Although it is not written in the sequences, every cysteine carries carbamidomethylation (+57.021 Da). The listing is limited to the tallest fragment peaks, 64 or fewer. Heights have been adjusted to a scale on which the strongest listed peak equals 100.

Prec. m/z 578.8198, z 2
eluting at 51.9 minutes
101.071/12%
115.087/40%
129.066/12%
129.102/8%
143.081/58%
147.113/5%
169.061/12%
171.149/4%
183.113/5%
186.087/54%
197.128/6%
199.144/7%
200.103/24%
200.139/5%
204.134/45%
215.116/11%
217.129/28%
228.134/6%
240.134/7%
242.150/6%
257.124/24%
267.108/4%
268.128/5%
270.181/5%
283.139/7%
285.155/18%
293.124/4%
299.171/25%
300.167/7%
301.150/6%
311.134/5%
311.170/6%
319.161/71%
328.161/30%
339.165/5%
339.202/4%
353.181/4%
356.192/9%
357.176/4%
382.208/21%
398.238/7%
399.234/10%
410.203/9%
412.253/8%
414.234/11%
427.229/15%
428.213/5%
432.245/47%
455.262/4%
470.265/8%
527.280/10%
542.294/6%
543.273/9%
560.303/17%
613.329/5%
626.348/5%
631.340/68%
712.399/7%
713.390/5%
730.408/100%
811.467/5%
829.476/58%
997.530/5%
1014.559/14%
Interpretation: AAGQVVAQLN[Deamidated]GK
Probability correct: 50%
Not ruled out: AAGQVVAQIN[Deamidated]GK, probability 50%
Ions assigned for the leading candidate:
101.071 → immonium Q
115.087 → a(2)
129.066 → int. AG
129.102 → y(1)-18
143.081 → b(2)
147.113 → y(1)
171.149 → int. VV-28
186.087 → int. GQ
199.144 → int. VV
200.103 → b(3)
200.139 → int. QV-28
204.134 → y(2)
228.134 → int. QV
242.150 → int. QL
257.124 → int. AGQ
270.181 → int. VVA
285.155 → int. GQV
299.171 → int. VAQ
300.167 → a(4)
301.150 → y(3)-18
311.134 → b(4)-17
319.161 → y(3)
328.161 → b(4)
356.192 → int. AGQV
357.176 → int. QLN[Deamidated]
398.238 → int. QVVA
399.234 → a(5)
410.203 → b(5)-17
412.253 → int. VAQL
414.234 → y(4)-18
427.229 → b(5)
428.213 → int. AQLN[Deamidated]
432.245 → y(4)
543.273 → y(5)-17
560.303 → y(5)
631.340 → y(6)
730.408 → y(7)
829.476 → y(8)
997.530 → y(10)-17
1014.559 → y(10)

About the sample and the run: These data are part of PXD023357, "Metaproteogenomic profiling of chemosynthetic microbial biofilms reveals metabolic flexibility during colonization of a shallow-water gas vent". Recorded for this sample: organism: microbial mat metagenome (Epsilon- and Gammaproteobacteria); material: filamentous microbial biofilm; setting: shallow-water marine gas vent, about 3 m depth; extract: total protein, Laemmli buffer and urea, in-gel trypsin digest; method: label-free nanoLC-MS/MS, C18, Q Exactive HF, data-dependent acquisition. The peptides come from proteins digested with trypsin.